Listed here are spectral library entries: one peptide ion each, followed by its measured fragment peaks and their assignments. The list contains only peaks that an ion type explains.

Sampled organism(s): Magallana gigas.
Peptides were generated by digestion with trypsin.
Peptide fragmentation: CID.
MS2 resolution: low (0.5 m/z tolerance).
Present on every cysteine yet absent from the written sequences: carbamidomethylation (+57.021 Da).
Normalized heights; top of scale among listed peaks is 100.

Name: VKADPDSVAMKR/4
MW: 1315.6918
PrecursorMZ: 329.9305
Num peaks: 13
175.23 8 y1
207.68 28 b4^2
302.16 100 y8^3
313.63 15 b6^2
346.47 41 y6^2
381.86 60 b11^3
403.93 32 y7^2
406.86 60 b8^2 or y11^3
414.29 18 b4
434.31 4 y3
452.43 94 y8^2
505.26 6 y4
511.24 3 b5
Confidence in the match: 0.99

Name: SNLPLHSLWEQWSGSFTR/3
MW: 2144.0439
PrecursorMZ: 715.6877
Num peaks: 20
423.27 15 y3
510.32 16 y4
567.27 72 y5
568.33 23 y5+i
589.43 40 b10^2
653.55 86 b11^2
654.35 100 y6
655.32 40 y6+i
662.32 30 b6
746.25 64 b12^2
790.06 94 b13^2
822.38 16 y7-H2O
840.45 68 y7
841.51 38 y7+i
862.35 35 b15^2 or b8
915.86 30 y15^2
968.43 16 y8
969.56 10 y8+i
972.67 30 y16^2
1048.61 19 b9
Confidence in the match: 0.99

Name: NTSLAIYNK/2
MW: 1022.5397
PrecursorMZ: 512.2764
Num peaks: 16
216.14 8 b2
398.34 6 b4-H2O
416.33 2 b4
424.32 9 y3
503.20 100 precursor-H2O^2
537.34 7 y4
538.43 3 y4+i
582.39 7 b6-H2O
600.46 6 b6
601.62 2 b6+i
608.40 12 y5
609.47 4 y5+i
721.46 8 y6
790.47 2 y7-H2O
808.50 29 y7
809.46 2 y7+i
Confidence in the match: 0.99

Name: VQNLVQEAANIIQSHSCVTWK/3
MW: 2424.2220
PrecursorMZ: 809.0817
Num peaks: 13
455.39 6 b4
537.36 3 b5-NH3
554.33 8 b5
679.96 3 y11^2
737.20 10 y12^2
772.67 13 y13^2
872.69 21 y15^2
936.72 62 y16^2
986.27 71 y17^2
1004.68 9 y8
1005.49 4 y8+i
1042.54 11 y18^2
1099.85 100 y19^2
Confidence in the match: 0.99

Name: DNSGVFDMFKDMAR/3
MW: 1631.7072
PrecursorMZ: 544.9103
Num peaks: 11
230.15 10 b2
300.31 15 y7^3
317.24 3 b3
449.86 8 y7^2
462.72 19 y12-H2O^3
473.29 4 b5
492.34 4 y4
580.97 78 y9^2
630.52 18 y10^2
659.03 69 y11^2
702.56 100 y12^2
Confidence in the match: 0.99